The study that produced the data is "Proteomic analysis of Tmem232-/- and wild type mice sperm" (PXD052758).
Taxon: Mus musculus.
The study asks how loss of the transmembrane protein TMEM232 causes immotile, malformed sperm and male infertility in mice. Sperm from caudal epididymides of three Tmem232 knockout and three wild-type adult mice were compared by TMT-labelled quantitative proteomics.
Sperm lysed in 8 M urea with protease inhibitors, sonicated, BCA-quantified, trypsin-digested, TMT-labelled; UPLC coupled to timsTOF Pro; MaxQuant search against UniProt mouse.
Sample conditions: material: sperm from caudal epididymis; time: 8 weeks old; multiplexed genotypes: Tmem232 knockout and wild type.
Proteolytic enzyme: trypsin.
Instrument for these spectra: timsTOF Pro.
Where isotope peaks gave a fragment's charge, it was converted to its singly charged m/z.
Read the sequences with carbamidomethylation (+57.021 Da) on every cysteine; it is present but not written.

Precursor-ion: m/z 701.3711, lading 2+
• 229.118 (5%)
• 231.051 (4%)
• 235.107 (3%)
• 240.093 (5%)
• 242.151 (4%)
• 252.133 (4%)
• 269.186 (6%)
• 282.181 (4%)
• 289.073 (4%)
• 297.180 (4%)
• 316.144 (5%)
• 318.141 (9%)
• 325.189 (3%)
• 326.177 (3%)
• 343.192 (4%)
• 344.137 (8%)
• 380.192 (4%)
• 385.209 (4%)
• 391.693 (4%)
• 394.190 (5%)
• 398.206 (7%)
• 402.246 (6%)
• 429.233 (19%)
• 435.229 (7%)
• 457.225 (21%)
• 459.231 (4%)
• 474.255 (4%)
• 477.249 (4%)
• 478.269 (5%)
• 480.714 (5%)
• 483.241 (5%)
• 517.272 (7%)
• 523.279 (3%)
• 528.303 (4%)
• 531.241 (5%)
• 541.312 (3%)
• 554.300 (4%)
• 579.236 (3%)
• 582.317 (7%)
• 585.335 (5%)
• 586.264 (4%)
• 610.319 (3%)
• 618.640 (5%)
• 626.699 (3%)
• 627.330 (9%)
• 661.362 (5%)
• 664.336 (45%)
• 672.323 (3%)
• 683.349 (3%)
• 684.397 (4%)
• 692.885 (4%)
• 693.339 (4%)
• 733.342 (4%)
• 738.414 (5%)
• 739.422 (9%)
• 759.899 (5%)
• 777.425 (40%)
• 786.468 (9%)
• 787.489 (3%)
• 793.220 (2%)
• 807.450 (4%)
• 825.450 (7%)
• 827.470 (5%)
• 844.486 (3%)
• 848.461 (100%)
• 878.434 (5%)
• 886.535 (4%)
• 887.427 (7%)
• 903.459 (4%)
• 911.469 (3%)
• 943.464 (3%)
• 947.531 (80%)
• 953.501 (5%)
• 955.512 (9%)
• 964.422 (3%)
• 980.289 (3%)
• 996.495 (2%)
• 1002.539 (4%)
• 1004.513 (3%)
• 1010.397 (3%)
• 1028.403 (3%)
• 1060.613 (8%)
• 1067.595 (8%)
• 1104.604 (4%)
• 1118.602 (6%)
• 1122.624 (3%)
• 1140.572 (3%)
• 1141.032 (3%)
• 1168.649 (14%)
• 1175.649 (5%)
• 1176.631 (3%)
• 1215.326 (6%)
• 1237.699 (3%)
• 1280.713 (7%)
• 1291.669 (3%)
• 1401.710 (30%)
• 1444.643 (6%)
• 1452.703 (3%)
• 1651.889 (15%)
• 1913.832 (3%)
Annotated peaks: 664.336 (b(6)), 777.425 (b(7)), 318.141 (b(3)-18), 825.450 (y(7)), 478.269 (y(4)), 738.414 (y(6)), 953.501 (y(8)), 477.249 (y(8)^2), 807.450 (y(7)-18), 235.107 (b(2)), 1140.572 (b(10)-18)
Hits:
#1 SFTLQSLFSFPK: 95%
Modified residues: none
Molecular formula: C68H100N14O18
Calculated monoisotopic mass: 1400.7340 Da
Precursor error: -4.5 ppm
Cleavages seen: 6 of 11
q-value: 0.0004
From protein: Predicted gene, 61592 (Gm61592, A0ABA7IW14)
Position in protein: 604-615
Species: Mus musculus
Observed mass: 1400.728 Da